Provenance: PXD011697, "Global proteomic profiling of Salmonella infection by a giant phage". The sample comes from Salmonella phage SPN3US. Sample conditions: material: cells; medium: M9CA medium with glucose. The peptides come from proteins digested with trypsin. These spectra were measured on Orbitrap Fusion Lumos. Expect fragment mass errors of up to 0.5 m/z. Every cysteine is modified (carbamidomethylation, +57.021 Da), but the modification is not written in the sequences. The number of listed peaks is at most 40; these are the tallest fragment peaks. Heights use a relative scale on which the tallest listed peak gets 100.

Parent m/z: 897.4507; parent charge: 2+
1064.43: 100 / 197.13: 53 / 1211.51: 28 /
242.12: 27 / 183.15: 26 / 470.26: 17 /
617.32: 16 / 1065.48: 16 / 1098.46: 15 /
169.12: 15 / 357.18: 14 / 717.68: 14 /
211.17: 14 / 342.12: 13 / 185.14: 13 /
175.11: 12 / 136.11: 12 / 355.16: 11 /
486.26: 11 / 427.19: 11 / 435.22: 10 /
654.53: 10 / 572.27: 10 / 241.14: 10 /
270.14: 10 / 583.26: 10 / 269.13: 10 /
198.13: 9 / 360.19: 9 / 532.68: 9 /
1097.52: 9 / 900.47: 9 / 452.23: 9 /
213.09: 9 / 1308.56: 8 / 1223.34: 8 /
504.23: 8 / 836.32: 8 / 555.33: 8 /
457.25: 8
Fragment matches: 136.11 immonium Y | 175.11 y1 | 242.12 b3 | 355.16 b4 | 435.22 y3 | 452.23 b5-H2O | 470.26 b5 | 532.68 y9++ | 555.33 a6 | 583.26 b6 | 836.32 y7 | 1064.43 y9 | 1065.48 y9 13C | 1211.51 y10
Sequence: GALLDLFPMGSEQPYR (99%)
Mods: none | Calculated monoisotopic mass: 1792.8818 Da | Bond coverage: 8 of 15 | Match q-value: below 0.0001 | Order taken from the database: G1-L3, P8-M9, G10-Q13, P14-Y15